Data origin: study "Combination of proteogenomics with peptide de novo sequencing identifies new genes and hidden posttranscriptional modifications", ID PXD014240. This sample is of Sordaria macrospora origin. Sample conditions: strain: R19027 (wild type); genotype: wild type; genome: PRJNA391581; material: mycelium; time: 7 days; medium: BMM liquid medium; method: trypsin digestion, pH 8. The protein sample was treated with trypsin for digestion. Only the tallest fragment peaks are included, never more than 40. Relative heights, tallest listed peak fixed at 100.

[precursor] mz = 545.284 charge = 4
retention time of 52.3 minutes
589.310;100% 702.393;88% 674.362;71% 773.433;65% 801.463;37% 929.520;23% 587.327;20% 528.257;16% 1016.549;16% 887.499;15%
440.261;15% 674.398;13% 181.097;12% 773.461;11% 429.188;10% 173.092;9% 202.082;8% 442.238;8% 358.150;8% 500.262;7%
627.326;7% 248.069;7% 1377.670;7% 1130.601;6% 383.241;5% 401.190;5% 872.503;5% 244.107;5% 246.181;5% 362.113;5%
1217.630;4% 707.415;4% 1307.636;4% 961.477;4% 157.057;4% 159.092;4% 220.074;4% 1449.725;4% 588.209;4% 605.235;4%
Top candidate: FGRLDIVC[+57.0215]SNSGVVSFGHVK
Confidence in the match: 99%
Other candidates: nothing close
Molecular formula: C96H152N28O28S | Theoretical neutral mass: 2177.1052 Da | Explained intensity: 81% | Bond coverage: 14 of 19 | Precursor neutral mass: 2177.107 Da | Order not shown by the fragments: F1-D5, V19-K20
Interpreted peaks:
m/z 202.082: internal SN
m/z 220.074: internal C[+57.0215]S-CO
m/z 246.181: y2
m/z 248.069: internal C[+57.0215]S
m/z 362.113: internal C[+57.0215]SN
m/z 383.241: y3
m/z 429.188: internal SFGH
m/z 440.261: y4
m/z 442.238: internal GRLD
m/z 500.262: y10-NH3 2+
m/z 587.327: y5
m/z 589.310: b5
m/z 674.362: y6
m/z 674.398: a6
m/z 702.393: b6
m/z 773.433: y7
m/z 801.463: b7
m/z 872.503: y8
m/z 929.520: y9
m/z 1016.549: y10
m/z 1130.601: y11
m/z 1217.630: y12
m/z 1377.670: y13